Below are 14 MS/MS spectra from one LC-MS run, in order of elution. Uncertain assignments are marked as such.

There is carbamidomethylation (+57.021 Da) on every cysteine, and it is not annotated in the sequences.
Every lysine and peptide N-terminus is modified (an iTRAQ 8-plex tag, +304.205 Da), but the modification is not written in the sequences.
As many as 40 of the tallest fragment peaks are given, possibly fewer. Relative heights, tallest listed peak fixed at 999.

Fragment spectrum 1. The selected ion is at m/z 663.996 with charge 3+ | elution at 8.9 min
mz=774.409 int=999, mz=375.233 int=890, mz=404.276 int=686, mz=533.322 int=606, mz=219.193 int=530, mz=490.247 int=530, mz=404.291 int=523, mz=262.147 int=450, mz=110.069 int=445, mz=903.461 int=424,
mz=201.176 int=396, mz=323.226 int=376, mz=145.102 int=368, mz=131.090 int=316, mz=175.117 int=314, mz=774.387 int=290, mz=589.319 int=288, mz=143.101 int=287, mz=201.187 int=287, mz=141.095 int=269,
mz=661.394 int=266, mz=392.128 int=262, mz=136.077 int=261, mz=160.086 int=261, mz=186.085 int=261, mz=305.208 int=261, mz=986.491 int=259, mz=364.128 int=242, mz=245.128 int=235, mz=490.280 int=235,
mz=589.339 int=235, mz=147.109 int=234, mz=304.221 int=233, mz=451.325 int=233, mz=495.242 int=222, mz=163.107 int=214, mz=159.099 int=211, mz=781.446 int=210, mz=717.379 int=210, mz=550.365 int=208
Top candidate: VEQGN[-17.0265]GNTEGQVDISR
Probability correct: 25%
Other possibilities: VEQGNGN[-17.0265]TEGQVDISR [25%]; VEQ[-17.0265]GNGNTEGQVDISR [25%]
The fragments leave the site open.
Interpreted peaks for the leading candidate: y1+ = 175.117, y2+ = 262.147, y3+ = 375.233, y5+ = 589.339, y6+ = 717.379, y7+ = 774.409, y8+ = 903.461, b1+ = 404.276, b2+ = 533.322, b3+ = 661.394, b7+ = 986.491, y2-NH3+ = 245.128

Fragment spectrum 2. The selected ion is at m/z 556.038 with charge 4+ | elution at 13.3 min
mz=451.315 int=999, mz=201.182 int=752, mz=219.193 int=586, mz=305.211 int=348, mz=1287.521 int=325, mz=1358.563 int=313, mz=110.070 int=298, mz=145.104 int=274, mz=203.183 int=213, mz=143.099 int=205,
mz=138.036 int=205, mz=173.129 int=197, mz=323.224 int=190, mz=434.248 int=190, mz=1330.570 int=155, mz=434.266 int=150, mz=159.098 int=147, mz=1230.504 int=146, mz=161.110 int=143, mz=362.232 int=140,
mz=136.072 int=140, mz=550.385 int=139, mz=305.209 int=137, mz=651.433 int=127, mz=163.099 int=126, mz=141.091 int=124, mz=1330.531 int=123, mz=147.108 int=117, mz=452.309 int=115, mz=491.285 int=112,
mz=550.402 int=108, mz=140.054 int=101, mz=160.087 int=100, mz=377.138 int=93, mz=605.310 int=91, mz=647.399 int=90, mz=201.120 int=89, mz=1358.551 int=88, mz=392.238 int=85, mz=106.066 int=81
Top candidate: GENESEEEGAIVTVK with a sodium ion in place of a proton (+21.982 Da) (unlocalised)
Probability correct: 90%
Interpreted peaks: y1+ = 451.315, y2+ = 550.385, y3+ = 651.433, b1+ = 362.232, b3+ = 605.310, b8+ = 1230.504, b9+ = 1287.521, b10+ = 1358.563, a10+ = 1330.570, cleaved tag = 305.211

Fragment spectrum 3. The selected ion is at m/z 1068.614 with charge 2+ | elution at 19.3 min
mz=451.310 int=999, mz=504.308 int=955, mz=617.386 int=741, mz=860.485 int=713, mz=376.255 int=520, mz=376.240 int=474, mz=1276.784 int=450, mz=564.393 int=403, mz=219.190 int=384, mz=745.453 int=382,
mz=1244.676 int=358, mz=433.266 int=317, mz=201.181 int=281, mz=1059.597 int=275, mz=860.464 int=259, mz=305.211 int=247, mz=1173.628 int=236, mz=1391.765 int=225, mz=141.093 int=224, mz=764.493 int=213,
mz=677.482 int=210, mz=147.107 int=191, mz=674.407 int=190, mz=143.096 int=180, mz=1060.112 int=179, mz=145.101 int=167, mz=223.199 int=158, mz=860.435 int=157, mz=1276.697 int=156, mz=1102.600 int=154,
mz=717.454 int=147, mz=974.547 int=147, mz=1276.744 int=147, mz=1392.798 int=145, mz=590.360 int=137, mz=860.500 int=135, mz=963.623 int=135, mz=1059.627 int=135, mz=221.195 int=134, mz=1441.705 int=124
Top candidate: AGAIGAN[+0.9840]NQAAQSILK
Probability correct: 99%
Interpreted peaks: y1+ = 451.310, y2+ = 564.393, y3+ = 677.482, y6+ = 963.623, y9+ = 1276.744, y10+ = 1391.765, b1+ = 376.255, b2+ = 433.266, b3+ = 504.308, b4+ = 617.386, b5+ = 674.407, b6+ = 745.453, b7+ = 860.485, b9+ = 1102.600, b10+ = 1173.628, b11+ = 1244.676, a6+ = 717.454, precursor-H2O++ = 1059.597, precursor-NH3++ = 1060.112, cleaved tag = 305.211

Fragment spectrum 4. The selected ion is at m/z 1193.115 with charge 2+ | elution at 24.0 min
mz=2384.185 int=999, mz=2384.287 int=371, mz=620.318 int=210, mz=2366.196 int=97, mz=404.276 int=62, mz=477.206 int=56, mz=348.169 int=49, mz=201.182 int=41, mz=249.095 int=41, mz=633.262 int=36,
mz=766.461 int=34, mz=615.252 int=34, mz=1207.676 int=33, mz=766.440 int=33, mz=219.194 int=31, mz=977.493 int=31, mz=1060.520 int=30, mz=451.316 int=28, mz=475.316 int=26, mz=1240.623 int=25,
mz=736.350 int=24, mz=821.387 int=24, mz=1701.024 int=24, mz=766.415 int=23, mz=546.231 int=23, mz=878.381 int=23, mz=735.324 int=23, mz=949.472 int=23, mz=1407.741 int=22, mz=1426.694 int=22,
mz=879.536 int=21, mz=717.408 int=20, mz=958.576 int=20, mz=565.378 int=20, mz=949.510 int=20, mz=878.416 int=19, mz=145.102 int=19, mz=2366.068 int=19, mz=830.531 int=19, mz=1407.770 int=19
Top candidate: VANQLQGEYQLTN[+0.9840]GYGPAR via the M+1 peak
Probability correct: 55%
Interpreted peaks: y6+ = 620.318, y9+ = 949.472, b1+ = 404.276, b2+ = 475.316, b4+ = 717.408, b6+ = 958.576, y10-NH3+ = 1060.520

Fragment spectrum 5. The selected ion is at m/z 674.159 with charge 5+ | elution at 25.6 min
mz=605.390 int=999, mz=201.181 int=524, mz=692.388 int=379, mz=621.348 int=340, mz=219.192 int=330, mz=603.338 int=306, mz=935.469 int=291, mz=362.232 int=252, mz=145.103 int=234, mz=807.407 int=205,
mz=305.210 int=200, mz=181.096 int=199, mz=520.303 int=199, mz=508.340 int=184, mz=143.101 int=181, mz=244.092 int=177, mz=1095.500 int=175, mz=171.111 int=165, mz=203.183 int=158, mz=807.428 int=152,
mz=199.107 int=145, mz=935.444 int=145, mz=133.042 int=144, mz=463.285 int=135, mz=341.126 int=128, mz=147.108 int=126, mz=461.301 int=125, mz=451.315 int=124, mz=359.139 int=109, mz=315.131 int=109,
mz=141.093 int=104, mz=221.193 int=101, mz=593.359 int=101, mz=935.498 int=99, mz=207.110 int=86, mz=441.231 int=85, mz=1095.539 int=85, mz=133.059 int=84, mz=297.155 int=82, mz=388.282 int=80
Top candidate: GTGTAN[+0.9840]QCPTIEGGVESFAFKPGK
Probability correct: 85%
Interpreted peaks: y1+ = 451.315, y2+ = 508.340, y3+ = 605.390, b1+ = 362.232, b2+ = 463.285, b3+ = 520.303, b4+ = 621.348, b5+ = 692.388, b6+ = 807.407, b7+ = 935.469, b8+ = 1095.500, b4-H2O+ = 603.338, int. PT-CO = 171.111, int. PT-H2O = 181.096, int. PT = 199.107, int. N[+0.9840]Q = 244.092, int. AN[+0.9840]Q = 315.131, int. CPT-H2O = 341.126, int. CPT = 359.139, int. PTIE = 441.231, imm C(cam) = 133.042, cleaved tag = 305.210

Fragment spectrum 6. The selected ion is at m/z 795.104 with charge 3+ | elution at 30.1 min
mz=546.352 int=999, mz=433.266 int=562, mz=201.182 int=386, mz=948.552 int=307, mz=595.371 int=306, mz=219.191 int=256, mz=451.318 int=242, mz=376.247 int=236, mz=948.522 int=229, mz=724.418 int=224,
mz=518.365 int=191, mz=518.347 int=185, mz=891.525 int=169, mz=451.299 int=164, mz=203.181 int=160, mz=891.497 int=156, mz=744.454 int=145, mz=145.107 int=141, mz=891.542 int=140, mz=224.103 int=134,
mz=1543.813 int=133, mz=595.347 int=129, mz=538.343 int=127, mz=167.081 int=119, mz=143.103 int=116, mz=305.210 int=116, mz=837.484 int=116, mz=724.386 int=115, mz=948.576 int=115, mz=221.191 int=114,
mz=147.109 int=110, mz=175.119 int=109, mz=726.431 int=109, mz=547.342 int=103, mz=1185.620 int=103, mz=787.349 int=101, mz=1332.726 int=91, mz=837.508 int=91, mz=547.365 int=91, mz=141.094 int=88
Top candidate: AGIPTFGPSAEAAALEGSK via the M+1 peak
Probability correct: 99%
Interpreted peaks: y1+ = 451.318, y2+ = 538.343, y3+ = 595.371, y4+ = 724.418, y5+ = 837.508, b1+ = 376.247, b2+ = 433.266, b3+ = 546.352, b5+ = 744.454, b6+ = 891.525, b7+ = 948.552, b11+ = 1332.726, y6-NH3+ = 891.497, b5-H2O+ = 726.431, a3+ = 518.365, cleaved tag = 305.210

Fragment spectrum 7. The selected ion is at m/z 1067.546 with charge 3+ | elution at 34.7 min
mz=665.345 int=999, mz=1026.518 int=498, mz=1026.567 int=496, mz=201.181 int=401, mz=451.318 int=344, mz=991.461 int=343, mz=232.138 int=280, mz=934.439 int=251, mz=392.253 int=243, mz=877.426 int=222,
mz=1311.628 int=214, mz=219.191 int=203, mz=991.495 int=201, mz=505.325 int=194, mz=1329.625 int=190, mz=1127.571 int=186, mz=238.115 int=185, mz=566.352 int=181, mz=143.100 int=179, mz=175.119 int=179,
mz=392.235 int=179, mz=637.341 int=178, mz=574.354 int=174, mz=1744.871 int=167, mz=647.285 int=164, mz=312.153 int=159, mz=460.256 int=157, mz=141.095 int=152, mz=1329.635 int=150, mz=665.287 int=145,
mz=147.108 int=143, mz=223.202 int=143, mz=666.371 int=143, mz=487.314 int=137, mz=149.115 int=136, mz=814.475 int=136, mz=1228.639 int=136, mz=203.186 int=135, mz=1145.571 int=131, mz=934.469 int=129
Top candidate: SLCPN[+0.9840]GGPGTTVANLDLTTPDTFDK
Probability correct: 90%
Interpreted peaks: y1+ = 451.318, y2+ = 566.352, y4+ = 814.475, y7+ = 1127.571, y8+ = 1228.639, b2+ = 505.325, b5+ = 877.426, b6+ = 934.469, b7+ = 991.495, b9+ = 1145.571, b15+ = 1744.871, b2-H2O+ = 487.314, b11-H2O+ = 1329.635

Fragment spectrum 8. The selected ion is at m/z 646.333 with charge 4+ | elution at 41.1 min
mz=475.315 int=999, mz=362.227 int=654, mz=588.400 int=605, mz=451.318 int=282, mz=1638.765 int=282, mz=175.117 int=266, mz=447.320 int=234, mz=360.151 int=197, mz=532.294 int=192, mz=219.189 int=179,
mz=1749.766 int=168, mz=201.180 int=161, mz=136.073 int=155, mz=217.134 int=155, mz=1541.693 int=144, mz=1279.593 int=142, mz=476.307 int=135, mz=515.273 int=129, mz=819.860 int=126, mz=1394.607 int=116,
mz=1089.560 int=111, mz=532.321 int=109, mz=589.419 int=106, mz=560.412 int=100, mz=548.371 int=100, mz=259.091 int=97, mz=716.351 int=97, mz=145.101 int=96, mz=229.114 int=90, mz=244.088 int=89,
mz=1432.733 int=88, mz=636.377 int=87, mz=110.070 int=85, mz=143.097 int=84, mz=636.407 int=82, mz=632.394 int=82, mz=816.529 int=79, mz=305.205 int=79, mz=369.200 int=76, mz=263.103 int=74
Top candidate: GIIIDQPFDVFEEQN[+0.9840]SNRR
Probability correct: 90%
Other possibilities: GIIIDQPFDVFEEQ[+0.9840]NSNRR [5%]
The fragments leave the site open.
Interpreted peaks for the leading candidate: y1+ = 175.117, y4+ = 532.294, y10+ = 1279.593, y11+ = 1394.607, y12+ = 1541.693, y13+ = 1638.765, b2+ = 475.315, b3+ = 588.400, b5+ = 816.529, y4-NH3+ = 515.273, y14-NH3+ = 1749.766, a2+ = 447.320, a3+ = 560.412, int. EE = 259.091, int. FD = 263.103, int. PFD = 360.151

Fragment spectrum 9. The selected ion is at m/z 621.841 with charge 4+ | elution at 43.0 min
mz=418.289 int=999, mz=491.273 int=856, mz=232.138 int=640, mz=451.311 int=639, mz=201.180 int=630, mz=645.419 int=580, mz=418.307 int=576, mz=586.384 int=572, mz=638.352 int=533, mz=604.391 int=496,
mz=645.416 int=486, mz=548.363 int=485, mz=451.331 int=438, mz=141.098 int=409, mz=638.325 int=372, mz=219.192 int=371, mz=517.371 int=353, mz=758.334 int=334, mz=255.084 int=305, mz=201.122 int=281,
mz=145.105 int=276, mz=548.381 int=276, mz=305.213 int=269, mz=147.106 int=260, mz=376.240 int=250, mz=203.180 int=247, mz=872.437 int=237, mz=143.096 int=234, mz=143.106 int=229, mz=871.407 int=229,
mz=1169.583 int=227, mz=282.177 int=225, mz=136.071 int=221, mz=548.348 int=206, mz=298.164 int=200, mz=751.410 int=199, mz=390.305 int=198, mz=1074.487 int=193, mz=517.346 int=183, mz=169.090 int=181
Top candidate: AN[+0.9840]FLSSEDFEPALIPPK
Probability correct: 90%
Interpreted peaks: y1+ = 451.311, y2+ = 548.363, y3+ = 645.419, b1+ = 376.240, b2+ = 491.273, b3+ = 638.352, b4+ = 751.410, b8+ = 1169.583, int. PAL = 282.177, cleaved tag = 305.213

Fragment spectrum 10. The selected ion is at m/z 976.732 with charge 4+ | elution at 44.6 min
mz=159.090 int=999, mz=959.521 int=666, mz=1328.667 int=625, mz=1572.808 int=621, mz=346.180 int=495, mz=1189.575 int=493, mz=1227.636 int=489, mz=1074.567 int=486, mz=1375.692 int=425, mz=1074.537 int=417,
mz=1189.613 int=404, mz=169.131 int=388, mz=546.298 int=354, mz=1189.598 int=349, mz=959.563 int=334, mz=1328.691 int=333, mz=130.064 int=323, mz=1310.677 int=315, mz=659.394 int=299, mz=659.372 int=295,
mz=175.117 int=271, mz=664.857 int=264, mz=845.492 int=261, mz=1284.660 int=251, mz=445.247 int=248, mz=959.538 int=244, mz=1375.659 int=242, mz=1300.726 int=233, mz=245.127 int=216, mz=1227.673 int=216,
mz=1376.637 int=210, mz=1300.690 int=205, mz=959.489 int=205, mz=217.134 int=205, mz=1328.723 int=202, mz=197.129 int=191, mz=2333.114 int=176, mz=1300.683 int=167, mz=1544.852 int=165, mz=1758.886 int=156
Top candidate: YRPSSAFNTPFWTTNSGNPVWN[+0.9840]N[+0.9840]NSVLTVGNR
Probability correct: 85%
Other possibilities: YRPSSAFNTPFWTTNSGNPVWN[+0.9840]NN[+0.9840]SVLTVGNR [5%]
The fragments leave the site open.
Interpreted peaks for the leading candidate: y1+ = 175.117, y3+ = 346.180, y4+ = 445.247, y5+ = 546.298, y6+ = 659.394, y8+ = 845.492, y9+ = 959.521, y10+ = 1074.567, y11+ = 1189.575, y12+ = 1375.659, b8+ = 1227.636, b9+ = 1328.691, b9++ = 664.857, b11+ = 1572.808, b12+ = 1758.886, b18+ = 2333.114, b9-H2O+ = 1310.677, a9+ = 1300.690, int. PV = 197.129, int. PF-CO = 217.134, int. PF = 245.127, imm W = 159.090

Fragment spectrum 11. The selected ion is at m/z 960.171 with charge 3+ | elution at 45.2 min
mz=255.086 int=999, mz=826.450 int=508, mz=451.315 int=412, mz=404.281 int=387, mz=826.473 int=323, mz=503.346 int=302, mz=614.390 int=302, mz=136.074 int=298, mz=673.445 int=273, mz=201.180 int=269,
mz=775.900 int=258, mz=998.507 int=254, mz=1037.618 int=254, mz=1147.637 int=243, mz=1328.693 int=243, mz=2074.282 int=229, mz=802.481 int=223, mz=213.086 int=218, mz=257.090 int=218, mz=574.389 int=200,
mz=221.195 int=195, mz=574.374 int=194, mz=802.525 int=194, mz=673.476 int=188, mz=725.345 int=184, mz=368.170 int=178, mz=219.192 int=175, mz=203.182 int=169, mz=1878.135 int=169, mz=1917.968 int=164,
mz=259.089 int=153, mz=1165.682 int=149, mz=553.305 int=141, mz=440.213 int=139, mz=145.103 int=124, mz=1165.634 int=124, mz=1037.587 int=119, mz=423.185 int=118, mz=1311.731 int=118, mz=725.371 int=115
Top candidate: VVAVEFDTYPN[+0.9840]LNLGDPDYK
Probability correct: 45%
Other possibilities: VVAVEFDTYPNLN[+0.9840]LGDPDYK [45%]; VVAVEFDTYPNLNLGDPDYK via the M+1 peak [5%]
Interpreted peaks for the leading candidate: y1+ = 451.315, y4+ = 826.450, y6+ = 998.507, y11++ = 775.900, b1+ = 404.281, b2+ = 503.346, b3+ = 574.389, b4+ = 673.445, b5+ = 802.481, b8+ = 1165.634, b9+ = 1328.693, b8-H2O+ = 1147.637, int. PN[+0.9840]LN = 440.213, imm Y = 136.074

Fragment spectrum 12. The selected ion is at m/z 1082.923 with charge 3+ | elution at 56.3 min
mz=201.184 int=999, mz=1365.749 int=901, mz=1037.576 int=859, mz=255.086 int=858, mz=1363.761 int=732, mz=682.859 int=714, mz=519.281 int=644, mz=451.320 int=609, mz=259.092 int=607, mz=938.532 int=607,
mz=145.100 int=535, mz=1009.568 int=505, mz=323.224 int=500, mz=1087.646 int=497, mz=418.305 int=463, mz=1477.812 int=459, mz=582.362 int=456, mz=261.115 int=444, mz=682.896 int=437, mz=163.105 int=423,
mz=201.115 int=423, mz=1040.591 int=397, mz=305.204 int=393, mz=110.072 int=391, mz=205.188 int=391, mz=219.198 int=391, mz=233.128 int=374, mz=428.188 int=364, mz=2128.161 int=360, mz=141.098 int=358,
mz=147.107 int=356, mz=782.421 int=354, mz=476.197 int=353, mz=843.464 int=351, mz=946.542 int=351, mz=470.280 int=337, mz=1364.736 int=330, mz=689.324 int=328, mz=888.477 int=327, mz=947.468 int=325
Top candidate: QLVSQ[-17.0265]GHVLDLFASALDQVGVAEMK
Probability correct: 20%
Other possibilities: Q[-17.0265]LVSQGHVLDLFASALDQVGVAEMK [20%]
The fragments leave the site open.
Interpreted peaks for the leading candidate: y1+ = 451.320, y2+ = 582.362, y6+ = 938.532, b7+ = 1037.576, b7++ = 519.281, b10+ = 1364.736, b11+ = 1477.812, imm H = 110.072

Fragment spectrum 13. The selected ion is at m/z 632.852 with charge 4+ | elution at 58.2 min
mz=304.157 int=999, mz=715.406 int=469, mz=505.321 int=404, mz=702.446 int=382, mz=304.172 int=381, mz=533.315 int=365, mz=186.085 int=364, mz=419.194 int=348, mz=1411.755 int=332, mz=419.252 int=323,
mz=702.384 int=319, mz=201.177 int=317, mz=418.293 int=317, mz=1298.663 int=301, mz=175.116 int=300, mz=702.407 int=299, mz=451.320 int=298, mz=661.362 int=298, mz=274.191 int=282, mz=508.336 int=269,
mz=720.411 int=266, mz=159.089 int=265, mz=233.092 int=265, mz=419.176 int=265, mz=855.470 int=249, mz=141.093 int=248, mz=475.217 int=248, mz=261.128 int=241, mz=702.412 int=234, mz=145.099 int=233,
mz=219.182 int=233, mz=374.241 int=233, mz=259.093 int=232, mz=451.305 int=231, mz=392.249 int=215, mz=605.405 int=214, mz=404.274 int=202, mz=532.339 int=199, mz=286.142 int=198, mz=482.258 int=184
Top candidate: SLQSVGQIIGEVLRPLDN[+0.9840]ER
Probability correct: 85%
Interpreted peaks: y1+ = 175.116, y2+ = 304.157, y3+ = 419.194, y11+ = 1298.663, y12+ = 1411.755, y15++ = 855.470, b1+ = 392.249, b2+ = 505.321, b4+ = 720.411, y4-NH3++ = 259.093, b4-H2O+ = 702.407

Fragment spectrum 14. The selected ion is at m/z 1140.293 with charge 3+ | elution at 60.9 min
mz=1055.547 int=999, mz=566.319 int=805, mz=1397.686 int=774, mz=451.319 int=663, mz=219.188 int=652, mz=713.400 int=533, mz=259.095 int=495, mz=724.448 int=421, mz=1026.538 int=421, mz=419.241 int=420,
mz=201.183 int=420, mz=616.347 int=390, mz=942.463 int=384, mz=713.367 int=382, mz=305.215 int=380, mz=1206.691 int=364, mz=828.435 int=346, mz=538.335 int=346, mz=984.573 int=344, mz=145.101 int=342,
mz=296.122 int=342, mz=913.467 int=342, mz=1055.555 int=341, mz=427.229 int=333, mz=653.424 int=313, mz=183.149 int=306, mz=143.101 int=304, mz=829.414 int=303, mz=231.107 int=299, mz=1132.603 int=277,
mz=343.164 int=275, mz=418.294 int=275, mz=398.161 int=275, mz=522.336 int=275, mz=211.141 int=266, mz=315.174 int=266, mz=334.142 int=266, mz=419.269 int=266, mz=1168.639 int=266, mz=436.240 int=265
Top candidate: NFFNN[+0.9840]LLNDLPILTGESNLFIATTK
Probability correct: 65%
Other possibilities: NFFN[+0.9840]NLLNDLPILTGESNLFIATTK [25%]
The fragments leave the site open.
Interpreted peaks for the leading candidate: y1+ = 451.319, y3+ = 653.424, y4+ = 724.448, y5++ = 419.269, b2+ = 566.319, b3+ = 713.400, b5+ = 942.463, b6+ = 1055.547, b7+ = 1168.639, b9+ = 1397.686, a2+ = 538.335, int. NN[+0.9840]L = 343.164, cleaved tag = 305.215

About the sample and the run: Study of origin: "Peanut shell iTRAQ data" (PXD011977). The sample originates from Arachis hypogaea. Sample conditions: run type: fraction series; material: shell; extract: high-pH reversed-phase peptide fraction; itraq channels: mixed treatment conditions. The digest was prepared with trypsin. MS used: TripleTOF 5600.